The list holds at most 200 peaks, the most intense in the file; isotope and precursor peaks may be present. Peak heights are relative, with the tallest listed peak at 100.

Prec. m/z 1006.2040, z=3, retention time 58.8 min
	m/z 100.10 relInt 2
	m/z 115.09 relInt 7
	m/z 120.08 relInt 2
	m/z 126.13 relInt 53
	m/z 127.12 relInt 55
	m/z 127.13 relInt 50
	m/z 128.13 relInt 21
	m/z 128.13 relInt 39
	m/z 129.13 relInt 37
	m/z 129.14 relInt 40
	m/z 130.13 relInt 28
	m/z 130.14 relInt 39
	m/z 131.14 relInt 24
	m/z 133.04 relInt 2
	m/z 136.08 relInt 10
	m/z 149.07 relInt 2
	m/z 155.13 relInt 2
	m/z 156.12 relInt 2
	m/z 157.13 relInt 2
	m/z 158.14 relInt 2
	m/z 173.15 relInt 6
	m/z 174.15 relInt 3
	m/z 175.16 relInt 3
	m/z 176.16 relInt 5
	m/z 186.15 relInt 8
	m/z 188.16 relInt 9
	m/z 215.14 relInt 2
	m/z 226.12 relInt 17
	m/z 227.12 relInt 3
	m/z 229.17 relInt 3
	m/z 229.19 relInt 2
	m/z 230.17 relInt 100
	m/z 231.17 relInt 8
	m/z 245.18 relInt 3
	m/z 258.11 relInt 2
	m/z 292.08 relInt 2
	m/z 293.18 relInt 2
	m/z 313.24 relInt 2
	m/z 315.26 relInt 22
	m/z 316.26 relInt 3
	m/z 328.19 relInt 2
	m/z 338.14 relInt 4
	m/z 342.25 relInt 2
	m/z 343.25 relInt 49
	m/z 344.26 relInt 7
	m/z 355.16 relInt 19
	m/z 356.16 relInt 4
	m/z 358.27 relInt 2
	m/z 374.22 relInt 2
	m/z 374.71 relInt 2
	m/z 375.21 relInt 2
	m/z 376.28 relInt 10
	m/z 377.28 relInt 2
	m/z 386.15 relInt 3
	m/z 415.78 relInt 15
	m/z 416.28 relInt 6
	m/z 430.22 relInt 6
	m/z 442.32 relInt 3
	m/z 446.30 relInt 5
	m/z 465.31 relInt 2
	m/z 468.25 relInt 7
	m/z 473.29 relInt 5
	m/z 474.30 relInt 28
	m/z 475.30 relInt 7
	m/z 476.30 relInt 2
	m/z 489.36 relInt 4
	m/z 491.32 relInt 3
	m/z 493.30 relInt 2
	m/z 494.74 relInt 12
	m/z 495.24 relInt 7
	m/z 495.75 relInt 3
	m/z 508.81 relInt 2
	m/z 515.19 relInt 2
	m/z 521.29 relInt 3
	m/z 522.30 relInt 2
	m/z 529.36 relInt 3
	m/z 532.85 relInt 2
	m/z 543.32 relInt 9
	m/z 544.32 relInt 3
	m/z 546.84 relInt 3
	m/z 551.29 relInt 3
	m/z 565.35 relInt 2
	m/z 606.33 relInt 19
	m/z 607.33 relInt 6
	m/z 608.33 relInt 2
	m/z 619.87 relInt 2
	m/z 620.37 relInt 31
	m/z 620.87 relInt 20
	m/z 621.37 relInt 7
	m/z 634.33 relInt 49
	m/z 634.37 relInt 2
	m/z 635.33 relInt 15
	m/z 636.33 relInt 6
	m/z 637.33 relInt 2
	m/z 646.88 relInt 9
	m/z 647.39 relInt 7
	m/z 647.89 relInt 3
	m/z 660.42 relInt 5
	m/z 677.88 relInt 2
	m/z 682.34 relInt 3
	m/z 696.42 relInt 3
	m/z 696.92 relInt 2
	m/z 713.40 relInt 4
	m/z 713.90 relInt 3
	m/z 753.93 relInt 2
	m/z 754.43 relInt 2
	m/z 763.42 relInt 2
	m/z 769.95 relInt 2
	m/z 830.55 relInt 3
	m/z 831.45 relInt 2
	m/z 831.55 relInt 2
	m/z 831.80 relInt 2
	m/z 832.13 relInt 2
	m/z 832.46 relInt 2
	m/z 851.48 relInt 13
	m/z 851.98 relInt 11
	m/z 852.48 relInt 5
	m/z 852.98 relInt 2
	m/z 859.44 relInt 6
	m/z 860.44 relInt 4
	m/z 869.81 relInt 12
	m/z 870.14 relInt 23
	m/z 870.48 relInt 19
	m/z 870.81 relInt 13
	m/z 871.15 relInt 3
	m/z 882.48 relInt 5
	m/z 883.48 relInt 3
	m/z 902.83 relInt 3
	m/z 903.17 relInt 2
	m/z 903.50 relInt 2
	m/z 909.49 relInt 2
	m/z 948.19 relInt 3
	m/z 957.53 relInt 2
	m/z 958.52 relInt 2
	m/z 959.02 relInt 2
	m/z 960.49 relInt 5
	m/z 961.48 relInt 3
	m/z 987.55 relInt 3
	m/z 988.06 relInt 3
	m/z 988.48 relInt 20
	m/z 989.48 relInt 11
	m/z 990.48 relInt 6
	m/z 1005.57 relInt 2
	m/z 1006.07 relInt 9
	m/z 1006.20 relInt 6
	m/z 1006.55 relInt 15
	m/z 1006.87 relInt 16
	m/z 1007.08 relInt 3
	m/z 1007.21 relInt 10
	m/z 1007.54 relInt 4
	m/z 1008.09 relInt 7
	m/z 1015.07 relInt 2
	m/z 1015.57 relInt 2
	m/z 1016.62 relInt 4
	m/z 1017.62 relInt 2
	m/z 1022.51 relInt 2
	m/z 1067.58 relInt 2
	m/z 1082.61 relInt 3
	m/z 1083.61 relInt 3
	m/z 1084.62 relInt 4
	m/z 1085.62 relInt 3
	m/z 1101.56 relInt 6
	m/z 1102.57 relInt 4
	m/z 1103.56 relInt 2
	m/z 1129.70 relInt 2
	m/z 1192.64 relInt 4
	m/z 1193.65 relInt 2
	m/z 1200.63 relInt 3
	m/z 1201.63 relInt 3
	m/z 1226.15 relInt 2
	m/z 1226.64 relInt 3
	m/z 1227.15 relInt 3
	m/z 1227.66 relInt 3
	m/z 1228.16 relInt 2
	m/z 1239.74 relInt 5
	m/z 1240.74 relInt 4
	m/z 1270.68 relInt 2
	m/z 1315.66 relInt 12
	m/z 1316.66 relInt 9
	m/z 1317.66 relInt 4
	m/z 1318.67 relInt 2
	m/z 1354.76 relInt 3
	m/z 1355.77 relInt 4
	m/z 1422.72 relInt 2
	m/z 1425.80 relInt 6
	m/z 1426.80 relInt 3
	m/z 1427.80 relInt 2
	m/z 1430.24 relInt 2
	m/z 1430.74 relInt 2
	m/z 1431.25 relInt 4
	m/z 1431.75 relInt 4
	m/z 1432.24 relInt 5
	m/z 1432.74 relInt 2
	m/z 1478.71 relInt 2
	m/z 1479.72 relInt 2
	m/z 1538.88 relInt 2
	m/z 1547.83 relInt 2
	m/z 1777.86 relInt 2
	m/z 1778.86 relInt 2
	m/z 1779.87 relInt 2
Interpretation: [+229.1629]-LMC[+57.0215]PQEIVDYIADK[+229.1629]K[+229.1629]DVYE [firm]
Mods: a TMT 6/10/11-plex tag on the N-terminus, carbamidomethylation on C3, a TMT 6/10/11-plex tag on K14 and a TMT 6/10/11-plex tag on K15 | Elemental formula: C127[13C]12H221N26[15N]3O40S2 | Monoisotopic mass: 3015.5906 Da | Mass error: -0.1 ppm | Matched intensity: 70% | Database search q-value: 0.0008 | Protein: Acyl carrier protein, mitochondrial (Ndufab1, Q9CR21) | Order not shown by the fragments: P4-Q5, K15-E19
Fragment assignments:
| m/z | ion |
|---|---|
| 126.13 | tag reporter |
| 127.12 | tag reporter |
| 127.13 | tag reporter |
| 128.13 | tag reporter |
| 128.13 | tag reporter |
| 129.13 | tag reporter |
| 129.14 | tag reporter |
| 130.13 | tag reporter |
| 130.14 | tag reporter |
| 131.14 | tag reporter |
| 133.04 | imm(C(cam)) |
| 136.08 | imm(Y) |
| 226.12 | internal PQ |
| 227.12 | internal PQ isotope |
| 230.17 | intact tag |
| 231.17 | intact tag isotope |
| 258.11 | internal QE |
| 292.08 | internal MC[+57.0215] |
| 315.26 | a1 |
| 316.26 | a1 isotope |
| 328.19 | internal IVD |
| 343.25 | b1 |
| 344.26 | b1 isotope |
| 355.16 | internal PQE |
| 356.16 | internal PQE isotope |
| 386.15 | internal C[+57.0215]PQ |
| 446.30 | a2 |
| 468.25 | internal PQEI |
| 473.29 | internal DK[+229.1629] |
| 474.30 | b2 |
| 475.30 | b2 isotope |
| 515.19 | internal C[+57.0215]PQE |
| 606.33 | a3 |
| 607.33 | a3 isotope |
| 620.37 | y6++ |
| 620.87 | y6++ isotope |
| 621.37 | y6++ 2nd isotope |
| 634.33 | b3 |
| 635.33 | b3 isotope |
| 636.33 | b3 2nd isotope |
| 637.33 | b3 3rd isotope |
| 677.88 | y7++ |
| 682.34 | internal PQEIVD |
| 713.40 | y8++ |
| 713.90 | y8++ isotope |
| 769.95 | y9++ |
| 830.55 | internal DK[+229.1629]K[+229.1629] |
| 831.45 | a5 |
| 831.55 | internal DK[+229.1629]K[+229.1629] isotope |
| 851.48 | y10++ |
| 851.98 | y10++ isotope |
| 852.48 | y10++ 2nd isotope |
| 852.98 | y10++ 3rd isotope |
| 859.44 | b5 |
| 860.44 | b5 isotope |
| 882.48 | y5 |
| 883.48 | y5 isotope |
| 958.52 | y12++ |
| 959.02 | y12++ isotope |
| 960.49 | a6 |
| 961.48 | a6 isotope |
| 988.48 | b6 |
| 989.48 | b6 isotope |
| 990.48 | b6 2nd isotope |
| 1006.20 | prec+++ |
| 1015.07 | y13++ |
| 1015.57 | y13++ isotope |
| 1101.56 | b7 |
| 1102.57 | b7 isotope |
| 1103.56 | b7 2nd isotope |
| 1200.63 | b8 |
| 1201.63 | b8 isotope |
| 1239.74 | y6 |
| 1240.74 | y6 isotope |
| 1315.66 | b9 |
| 1316.66 | b9 isotope |
| 1317.66 | b9 2nd isotope |
| 1318.67 | b9 3rd isotope |
| 1354.76 | y7 |
| 1355.77 | y7 isotope |
| 1425.80 | y8 |
| 1426.80 | y8 isotope |
| 1427.80 | y8 2nd isotope |
| 1478.71 | b10 |
| 1479.72 | b10 isotope |
| 1538.88 | y9 |
| 1777.86 | b13 |
| 1778.86 | b13 isotope |
| 1779.87 | b13 2nd isotope |

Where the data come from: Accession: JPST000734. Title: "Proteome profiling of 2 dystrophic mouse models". Taxonomy: Mus musculus. Experimental condition: strain: C57BL/6 background; material: tibialis anterior muscle; health: mixed: healthy and Duchenne muscular dystrophy models; multiplexed genotypes: wild type, mdx, mdx52 (3 mice each); fraction: IEF fraction 28. The proteins were cleaved with trypsin. How were the spectra acquired? On Q Exactive, using HCD.